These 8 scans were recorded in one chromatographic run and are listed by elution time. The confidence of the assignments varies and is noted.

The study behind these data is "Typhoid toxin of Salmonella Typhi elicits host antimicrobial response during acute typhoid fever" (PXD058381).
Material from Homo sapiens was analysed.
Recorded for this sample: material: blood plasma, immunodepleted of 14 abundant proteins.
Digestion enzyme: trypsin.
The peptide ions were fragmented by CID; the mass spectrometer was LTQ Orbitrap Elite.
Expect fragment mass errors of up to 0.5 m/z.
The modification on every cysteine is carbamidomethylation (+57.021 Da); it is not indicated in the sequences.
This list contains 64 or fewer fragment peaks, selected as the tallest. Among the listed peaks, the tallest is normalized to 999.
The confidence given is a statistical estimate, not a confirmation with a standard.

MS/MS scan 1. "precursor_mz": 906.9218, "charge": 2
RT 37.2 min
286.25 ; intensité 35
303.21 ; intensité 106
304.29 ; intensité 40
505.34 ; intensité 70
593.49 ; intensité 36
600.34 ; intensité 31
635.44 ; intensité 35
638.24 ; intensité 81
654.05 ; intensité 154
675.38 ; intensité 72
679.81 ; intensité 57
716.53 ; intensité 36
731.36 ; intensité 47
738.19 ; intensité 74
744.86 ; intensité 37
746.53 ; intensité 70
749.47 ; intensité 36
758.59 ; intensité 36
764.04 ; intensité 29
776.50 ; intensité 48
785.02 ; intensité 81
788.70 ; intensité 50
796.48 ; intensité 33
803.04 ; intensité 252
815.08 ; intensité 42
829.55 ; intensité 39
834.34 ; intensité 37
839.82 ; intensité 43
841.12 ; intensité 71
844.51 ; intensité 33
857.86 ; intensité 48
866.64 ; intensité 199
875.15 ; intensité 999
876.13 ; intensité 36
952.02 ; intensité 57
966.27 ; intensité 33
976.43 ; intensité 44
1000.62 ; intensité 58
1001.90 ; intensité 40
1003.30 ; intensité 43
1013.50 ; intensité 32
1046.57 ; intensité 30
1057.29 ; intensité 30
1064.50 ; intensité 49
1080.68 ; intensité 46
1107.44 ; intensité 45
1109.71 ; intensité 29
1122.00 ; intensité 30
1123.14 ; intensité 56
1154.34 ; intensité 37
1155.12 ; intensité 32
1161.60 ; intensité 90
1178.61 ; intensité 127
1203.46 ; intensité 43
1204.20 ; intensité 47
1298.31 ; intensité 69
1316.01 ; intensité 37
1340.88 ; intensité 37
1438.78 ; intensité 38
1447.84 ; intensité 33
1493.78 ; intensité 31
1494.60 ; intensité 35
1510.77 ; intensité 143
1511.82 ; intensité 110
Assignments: {"y2 +QR": 303.21, "y4 +SD": 505.34, "y6 +GI": 675.38, "y7 +A": 746.53, "y10 +GNM[+15.9949]": 1064.50, "y11 +N": 1178.61, "y12^2+ +K": 654.05, "y14^2+ +FD": 785.02, "b5": 635.44, "b6 +N": 749.47, "b14": 1510.77, "y2-NH3": 286.25, "y5-H2O": 600.34, "y10-H2O": 1046.57, "y11-NH3": 1161.60, "b6-H2O": 731.36, "b14-NH3": 1493.78, "b14-NH3 iso1": 1494.60, "b14 iso1": 1511.82}
Possible identities:
1. MLFDKNGNM[+15.9949]AGISDQR (99%)
Mods: oxidation on M9 | Calculated mass: 1811.8295 Da | Share of listed intensity explained: 29% | Backbone bonds with an ion: 8 of 15 | Source protein: Heparin cofactor 2 (SERPIND1, P05546)

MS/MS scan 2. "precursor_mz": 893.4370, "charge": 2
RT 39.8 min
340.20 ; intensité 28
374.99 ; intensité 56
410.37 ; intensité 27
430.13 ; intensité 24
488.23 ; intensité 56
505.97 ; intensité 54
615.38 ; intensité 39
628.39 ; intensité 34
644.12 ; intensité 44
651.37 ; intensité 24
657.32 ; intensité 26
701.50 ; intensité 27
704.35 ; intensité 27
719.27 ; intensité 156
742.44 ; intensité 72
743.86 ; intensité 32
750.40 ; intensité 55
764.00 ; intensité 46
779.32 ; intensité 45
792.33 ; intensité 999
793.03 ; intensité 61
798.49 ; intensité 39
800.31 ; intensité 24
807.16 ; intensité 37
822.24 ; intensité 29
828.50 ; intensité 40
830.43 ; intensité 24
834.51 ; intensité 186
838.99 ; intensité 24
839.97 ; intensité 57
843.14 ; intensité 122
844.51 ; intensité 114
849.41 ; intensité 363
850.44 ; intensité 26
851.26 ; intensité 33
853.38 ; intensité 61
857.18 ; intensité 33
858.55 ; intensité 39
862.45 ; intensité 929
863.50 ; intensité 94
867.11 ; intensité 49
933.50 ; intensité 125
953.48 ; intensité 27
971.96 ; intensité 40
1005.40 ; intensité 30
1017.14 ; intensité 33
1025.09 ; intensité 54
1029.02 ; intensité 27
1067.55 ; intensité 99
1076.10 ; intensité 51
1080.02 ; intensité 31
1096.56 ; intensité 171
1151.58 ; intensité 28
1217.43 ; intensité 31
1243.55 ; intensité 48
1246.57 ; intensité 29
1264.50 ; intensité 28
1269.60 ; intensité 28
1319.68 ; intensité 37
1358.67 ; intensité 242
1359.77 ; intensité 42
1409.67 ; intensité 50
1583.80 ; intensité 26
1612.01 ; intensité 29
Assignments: {"y6": 719.27, "y7 +D": 834.51, "y8 +V": 933.50, "y9 +Y": 1096.56, "y10 +F": 1243.55, "y11 +D": 1358.67, "y12^2+ +K": 743.86, "y13^2+ +P": 792.33, "y14^2+ +T": 843.14, "b7": 853.38, "b9 +VD": 1067.55, "y6-H2O": 701.50, "b4-H2O": 410.37, "y11 iso1": 1359.77}
Possible identities:
1. TTPKDFYVDENTTVR (99%)
Mods: none | Calculated mass: 1784.8581 Da | Share of listed intensity explained: 42% | Backbone bonds with an ion: 9 of 14 | Source protein: Kallistatin (SERPINA4, P29622)

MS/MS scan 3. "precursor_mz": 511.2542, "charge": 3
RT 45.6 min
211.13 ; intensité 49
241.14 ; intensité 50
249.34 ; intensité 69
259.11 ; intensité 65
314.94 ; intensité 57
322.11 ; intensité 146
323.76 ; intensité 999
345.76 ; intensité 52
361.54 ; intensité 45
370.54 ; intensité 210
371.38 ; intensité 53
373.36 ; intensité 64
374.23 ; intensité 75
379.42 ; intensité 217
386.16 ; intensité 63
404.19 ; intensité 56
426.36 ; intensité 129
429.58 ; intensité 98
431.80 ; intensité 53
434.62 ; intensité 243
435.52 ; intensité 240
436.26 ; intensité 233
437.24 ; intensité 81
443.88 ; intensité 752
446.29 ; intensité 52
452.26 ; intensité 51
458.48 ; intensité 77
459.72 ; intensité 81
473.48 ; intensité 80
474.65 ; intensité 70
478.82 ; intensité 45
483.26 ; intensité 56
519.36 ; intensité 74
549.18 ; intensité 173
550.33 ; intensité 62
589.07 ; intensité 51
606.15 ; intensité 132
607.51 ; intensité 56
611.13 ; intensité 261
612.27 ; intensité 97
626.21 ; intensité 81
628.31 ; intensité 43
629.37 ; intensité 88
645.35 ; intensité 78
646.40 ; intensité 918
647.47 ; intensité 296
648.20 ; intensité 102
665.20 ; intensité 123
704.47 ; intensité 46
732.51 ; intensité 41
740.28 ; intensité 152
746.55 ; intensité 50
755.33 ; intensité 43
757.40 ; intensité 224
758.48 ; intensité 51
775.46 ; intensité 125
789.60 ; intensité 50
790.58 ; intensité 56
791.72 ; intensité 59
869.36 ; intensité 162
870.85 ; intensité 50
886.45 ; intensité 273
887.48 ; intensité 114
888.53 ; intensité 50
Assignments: {"y2 +FR": 322.11, "y3 +N": 436.26, "y5 +PI": 646.40, "y5^2+": 323.76, "y6 +E": 775.46, "b5": 628.31, "b6 +E": 757.40, "b7 +E": 886.45, "b7^2+": 443.88, "b10^2+ +PIN": 606.15, "y5-NH3": 629.37, "b7-NH3": 869.36, "b6^2+ or y6-H2O^2+": 379.42, "b9^2+ or y4": 549.18, "y3 iso1": 437.24, "y5 iso1": 647.47, "b6 iso1": 758.48, "b7 iso1": 887.48}
Possible identities:
1. QDRDLEEPINFR (99%)
Mods: none | Calculated mass: 1530.7427 Da | Share of listed intensity explained: 57% | Backbone bonds with an ion: 5 of 11 | Source protein: Interleukin-1 receptor accessory protein (IL1RAP, Q9NPH3)

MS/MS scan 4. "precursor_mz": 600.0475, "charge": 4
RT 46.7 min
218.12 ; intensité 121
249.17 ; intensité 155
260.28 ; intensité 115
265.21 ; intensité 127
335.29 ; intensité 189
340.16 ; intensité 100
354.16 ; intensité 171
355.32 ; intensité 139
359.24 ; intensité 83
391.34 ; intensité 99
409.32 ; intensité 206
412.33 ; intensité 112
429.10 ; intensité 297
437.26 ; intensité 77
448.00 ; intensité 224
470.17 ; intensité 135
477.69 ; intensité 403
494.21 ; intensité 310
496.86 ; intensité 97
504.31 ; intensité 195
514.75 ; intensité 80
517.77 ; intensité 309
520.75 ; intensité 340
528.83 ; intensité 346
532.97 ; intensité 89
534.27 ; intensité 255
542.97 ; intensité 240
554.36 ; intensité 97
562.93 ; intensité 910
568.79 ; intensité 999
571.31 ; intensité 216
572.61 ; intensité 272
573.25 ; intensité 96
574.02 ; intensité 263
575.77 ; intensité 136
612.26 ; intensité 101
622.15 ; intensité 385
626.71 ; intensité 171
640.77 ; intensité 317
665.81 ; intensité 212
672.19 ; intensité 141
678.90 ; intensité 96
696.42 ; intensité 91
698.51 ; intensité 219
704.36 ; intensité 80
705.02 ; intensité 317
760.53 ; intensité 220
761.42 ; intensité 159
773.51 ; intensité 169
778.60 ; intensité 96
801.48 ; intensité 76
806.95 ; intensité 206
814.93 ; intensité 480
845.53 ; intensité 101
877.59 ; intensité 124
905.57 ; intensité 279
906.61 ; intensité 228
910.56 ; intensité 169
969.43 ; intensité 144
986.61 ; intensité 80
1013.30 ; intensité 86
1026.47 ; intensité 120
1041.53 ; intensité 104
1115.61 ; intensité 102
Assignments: no assignments
Possible identities: not identified

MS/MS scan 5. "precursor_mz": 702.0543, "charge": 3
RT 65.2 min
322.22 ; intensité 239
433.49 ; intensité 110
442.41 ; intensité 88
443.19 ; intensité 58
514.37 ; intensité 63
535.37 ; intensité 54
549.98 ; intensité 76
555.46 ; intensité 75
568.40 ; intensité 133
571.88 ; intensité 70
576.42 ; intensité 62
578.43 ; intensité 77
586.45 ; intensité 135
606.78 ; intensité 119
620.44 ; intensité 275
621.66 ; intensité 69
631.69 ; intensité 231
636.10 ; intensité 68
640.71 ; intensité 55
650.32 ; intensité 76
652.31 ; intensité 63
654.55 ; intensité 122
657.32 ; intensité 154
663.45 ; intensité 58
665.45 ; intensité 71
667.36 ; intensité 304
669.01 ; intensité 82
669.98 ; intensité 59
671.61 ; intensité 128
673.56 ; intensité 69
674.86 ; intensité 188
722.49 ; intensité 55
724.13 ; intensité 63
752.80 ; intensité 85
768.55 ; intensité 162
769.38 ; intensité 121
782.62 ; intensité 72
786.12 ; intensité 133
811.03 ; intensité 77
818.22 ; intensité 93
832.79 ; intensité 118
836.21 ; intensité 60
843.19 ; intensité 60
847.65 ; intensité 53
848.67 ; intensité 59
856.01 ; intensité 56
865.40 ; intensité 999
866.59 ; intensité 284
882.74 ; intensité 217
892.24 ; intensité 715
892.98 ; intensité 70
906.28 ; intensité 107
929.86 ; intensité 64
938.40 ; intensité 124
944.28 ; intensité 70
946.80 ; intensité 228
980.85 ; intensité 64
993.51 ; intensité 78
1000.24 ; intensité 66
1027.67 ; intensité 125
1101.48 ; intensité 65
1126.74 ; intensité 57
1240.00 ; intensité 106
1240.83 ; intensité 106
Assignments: {"y2 +FR": 322.22, "y4 +MD": 568.40, "y5 +V": 667.36, "y6 +T": 768.55, "y7 +P": 865.40, "y7^2+": 433.49, "y14^2+": 818.22, "y15^2+ +E": 882.74, "y16^2+ +K": 946.80, "y16^3+": 631.69, "b6": 654.55, "b10": 1126.74, "b11 +L": 1240.00, "b11^2+": 620.44, "b12^2+ +P": 669.01, "b16^2+": 892.24, "a4": 442.41, "y7 iso1": 866.59}
Possible identities:
1. LVKEALKESQLPTVMDFR (99%)
Mods: none | Calculated mass: 2103.1398 Da | Share of listed intensity explained: 54% | Backbone bonds with an ion: 10 of 17 | Source protein: Apolipoprotein B-100 (APOB, P04114)

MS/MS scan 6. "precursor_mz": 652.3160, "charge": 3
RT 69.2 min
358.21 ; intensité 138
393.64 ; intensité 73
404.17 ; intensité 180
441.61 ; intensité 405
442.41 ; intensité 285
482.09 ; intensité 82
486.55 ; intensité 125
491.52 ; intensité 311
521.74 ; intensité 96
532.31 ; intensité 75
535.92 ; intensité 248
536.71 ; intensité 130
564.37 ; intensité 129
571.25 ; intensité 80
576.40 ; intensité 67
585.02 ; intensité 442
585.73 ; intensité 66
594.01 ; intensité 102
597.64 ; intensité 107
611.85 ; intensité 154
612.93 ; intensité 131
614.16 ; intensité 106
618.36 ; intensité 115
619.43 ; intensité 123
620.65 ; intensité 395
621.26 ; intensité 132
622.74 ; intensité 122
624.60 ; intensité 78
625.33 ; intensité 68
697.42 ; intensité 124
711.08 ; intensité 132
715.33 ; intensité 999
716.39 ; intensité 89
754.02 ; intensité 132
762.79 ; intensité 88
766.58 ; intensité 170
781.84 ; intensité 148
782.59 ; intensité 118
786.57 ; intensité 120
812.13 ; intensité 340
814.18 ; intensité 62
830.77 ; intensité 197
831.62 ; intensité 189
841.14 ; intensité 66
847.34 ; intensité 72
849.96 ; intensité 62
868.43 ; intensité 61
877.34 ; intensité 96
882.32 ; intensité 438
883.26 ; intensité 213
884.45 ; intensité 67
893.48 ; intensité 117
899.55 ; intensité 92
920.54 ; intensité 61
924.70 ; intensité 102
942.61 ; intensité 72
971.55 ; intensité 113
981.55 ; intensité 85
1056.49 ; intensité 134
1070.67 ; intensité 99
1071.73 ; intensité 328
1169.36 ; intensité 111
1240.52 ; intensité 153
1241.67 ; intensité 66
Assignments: {"y6": 618.36, "y7 +P": 715.33, "y7^2+": 358.21, "y8 +A": 786.57, "y8^2+": 393.64, "y9 +L": 899.55, "y15^2+": 841.14, "b5": 532.31, "b8 +TM[+15.9949]I": 893.48, "b9 +Y": 1056.49, "b10 +L": 1169.36, "b10^2+": 585.02, "b11 +A": 1240.52, "b11^2+": 620.65, "b15^2+": 812.13, "b16^2+ +A": 847.34, "y7-H2O": 697.42, "b10-H2O^2+": 576.40, "b11-H2O^2+": 611.85, "y4 or b4": 404.17, "y7 iso1": 716.39, "b11 iso1": 1241.67}
Possible identities:
1. GCGEQTM[+15.9949]IYLAPTLAASR (90%)
Mods: oxidation on M7 | Calculated mass: 1953.9288 Da | Share of listed intensity explained: 41% | Backbone bonds with an ion: 9 of 17

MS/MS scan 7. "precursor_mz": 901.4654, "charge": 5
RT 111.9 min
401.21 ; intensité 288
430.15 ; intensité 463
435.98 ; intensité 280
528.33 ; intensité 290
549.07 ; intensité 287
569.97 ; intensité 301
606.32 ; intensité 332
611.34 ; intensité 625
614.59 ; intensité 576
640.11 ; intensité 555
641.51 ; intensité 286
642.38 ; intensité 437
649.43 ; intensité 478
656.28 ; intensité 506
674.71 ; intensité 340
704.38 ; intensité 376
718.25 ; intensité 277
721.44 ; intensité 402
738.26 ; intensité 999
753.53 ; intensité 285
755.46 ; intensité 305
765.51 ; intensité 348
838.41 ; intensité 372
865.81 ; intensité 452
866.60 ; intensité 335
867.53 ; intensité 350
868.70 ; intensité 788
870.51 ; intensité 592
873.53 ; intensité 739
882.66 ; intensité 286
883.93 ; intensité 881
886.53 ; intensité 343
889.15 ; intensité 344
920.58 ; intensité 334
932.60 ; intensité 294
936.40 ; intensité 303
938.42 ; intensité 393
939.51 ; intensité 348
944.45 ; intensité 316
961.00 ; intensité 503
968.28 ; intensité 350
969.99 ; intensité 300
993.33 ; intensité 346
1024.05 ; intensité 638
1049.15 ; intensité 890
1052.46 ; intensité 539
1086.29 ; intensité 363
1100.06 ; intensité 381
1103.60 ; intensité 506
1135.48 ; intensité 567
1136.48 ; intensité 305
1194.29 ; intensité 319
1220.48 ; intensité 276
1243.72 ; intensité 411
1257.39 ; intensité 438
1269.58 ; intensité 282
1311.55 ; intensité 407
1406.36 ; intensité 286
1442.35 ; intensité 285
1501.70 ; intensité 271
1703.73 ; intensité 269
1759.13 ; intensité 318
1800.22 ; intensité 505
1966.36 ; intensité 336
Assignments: no assignments
Possible identities: no peptide assigned

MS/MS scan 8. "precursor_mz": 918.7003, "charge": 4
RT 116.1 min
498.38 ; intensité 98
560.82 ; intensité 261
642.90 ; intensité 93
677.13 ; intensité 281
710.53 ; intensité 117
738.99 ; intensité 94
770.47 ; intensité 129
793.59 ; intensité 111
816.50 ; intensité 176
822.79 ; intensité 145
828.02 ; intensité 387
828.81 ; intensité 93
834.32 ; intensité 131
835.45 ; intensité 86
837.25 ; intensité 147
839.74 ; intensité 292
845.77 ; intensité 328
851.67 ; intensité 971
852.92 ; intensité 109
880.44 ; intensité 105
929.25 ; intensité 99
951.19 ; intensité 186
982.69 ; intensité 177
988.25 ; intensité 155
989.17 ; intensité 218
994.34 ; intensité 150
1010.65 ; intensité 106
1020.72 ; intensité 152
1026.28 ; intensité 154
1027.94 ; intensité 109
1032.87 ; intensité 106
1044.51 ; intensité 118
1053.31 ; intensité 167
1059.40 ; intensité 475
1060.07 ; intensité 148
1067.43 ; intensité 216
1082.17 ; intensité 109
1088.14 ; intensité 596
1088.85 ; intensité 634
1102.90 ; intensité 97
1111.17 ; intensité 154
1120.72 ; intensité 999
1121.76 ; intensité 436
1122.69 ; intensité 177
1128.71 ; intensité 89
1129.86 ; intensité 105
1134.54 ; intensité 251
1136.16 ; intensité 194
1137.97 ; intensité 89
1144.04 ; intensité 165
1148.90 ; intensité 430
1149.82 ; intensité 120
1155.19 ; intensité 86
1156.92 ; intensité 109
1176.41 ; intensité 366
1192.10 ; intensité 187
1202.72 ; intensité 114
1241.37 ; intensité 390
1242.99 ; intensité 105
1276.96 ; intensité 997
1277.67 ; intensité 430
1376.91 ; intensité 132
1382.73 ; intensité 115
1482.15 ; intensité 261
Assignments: {"y4": 498.38, "y6 +LV": 710.53, "y10": 1120.72, "y10^2+": 560.82, "y13 +GQA": 1376.91, "b11^2+": 677.13, "b13^2+ +WE": 834.32, "b18^2+": 1148.90, "b20^2+ +GQ": 1241.37, "b21^2+ +A": 1276.96, "b21^3+": 851.67, "b25^2+": 1482.15, "b28^3+ +LVS": 1088.14, "y19^2+ or b17^2+": 1067.43, "y10 iso1": 1121.76}
Possible identities:
1. KDPKEYANQFMWEYSTNYGQAPLSLLVSYTK (90%)
Mods: none | Calculated mass: 3670.7654 Da | Share of listed intensity explained: 43% | Backbone bonds with an ion: 8 of 30 | Source protein: Vitamin D-binding protein (GC, P02774)